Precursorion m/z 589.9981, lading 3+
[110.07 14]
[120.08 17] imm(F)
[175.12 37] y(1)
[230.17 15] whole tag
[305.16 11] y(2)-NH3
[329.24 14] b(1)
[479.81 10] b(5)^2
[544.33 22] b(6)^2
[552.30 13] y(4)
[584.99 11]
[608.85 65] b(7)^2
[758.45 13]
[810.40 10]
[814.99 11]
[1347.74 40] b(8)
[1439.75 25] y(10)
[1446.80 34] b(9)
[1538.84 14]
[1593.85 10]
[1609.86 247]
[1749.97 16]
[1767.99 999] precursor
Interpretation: (tmt)-VK(tmt)GTNEEMVFR
How sure: confident
Runners-up: none
Modifications: a TMT 6/10/11-plex tag on the N-terminus and a TMT 6/10/11-plex tag on K2; Molecular formula: C72[13C]8H132N18[15N]2O22S; Monoisotopic mass: 1766.9755 Da; Precursor error: -1.7 ppm; Share of listed intensity explained: 79%; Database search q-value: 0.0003; Source protein: EGF-like repeat and discoidin I-like domain-containing protein 3 (Edil3, O35474); Protein positions: 262-272; Measured neutral mass: 1766.972 Da; Residues whose order the peaks leave open: K2-N5

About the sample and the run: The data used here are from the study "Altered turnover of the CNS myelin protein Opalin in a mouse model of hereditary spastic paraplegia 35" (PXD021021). Species of origin: Mus musculus. Recorded for this sample: material: brain myelin; mixed conditions: wild type and FA2H knockout at 6, 13 and 17 months. The protease here was trypsin. The instrument was LTQ Orbitrap Velos. Peaks come from MaxQuant's processed lists, in which most multiply charged fragments are given as 1+.